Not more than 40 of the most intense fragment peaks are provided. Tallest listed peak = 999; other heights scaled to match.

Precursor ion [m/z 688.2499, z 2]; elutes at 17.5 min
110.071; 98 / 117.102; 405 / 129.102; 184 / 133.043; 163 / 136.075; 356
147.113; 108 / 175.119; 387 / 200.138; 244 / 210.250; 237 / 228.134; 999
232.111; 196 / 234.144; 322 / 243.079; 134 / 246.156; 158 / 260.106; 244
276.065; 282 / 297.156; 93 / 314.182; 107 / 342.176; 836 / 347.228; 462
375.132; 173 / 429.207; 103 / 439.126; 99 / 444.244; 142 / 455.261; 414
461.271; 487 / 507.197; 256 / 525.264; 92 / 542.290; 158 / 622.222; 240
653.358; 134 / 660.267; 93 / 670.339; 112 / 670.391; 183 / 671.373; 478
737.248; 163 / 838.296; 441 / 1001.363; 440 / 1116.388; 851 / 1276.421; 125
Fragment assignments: {"y1": 175.119, "y4": 507.197, "y5": 622.222, "y6": 737.248, "y7": 838.296, "y8": 1001.363, "y9": 1116.388, "y10": 1276.421, "b2": 260.106, "b3": 375.132, "a2": 232.111, "internal-C[Carbamidomethyl]DY": 439.126, "imm C(cam)": 133.043, "imm Y": 136.075}
Proposed sequence: VC[Carbamidomethyl]DYTDDC[Carbamidomethyl]GDR
Conf.: 99%
Theoretical neutral mass: 1374.4816 Da; Precursor mass error: +2.6 ppm; Explained intensity: 37%; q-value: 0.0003; Neutral mass: 1374.485 Da

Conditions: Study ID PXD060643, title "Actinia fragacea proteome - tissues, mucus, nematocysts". Species sampled: Actinia fragacea. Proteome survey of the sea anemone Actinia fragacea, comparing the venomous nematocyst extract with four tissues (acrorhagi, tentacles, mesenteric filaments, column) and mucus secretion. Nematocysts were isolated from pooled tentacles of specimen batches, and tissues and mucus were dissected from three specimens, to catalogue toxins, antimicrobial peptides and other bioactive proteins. Sample conditions: material: nematocysts; extract: SDT buffer protein extract, trypsin digest. enzyme=trypsin. Recorded on Q Exactive HF.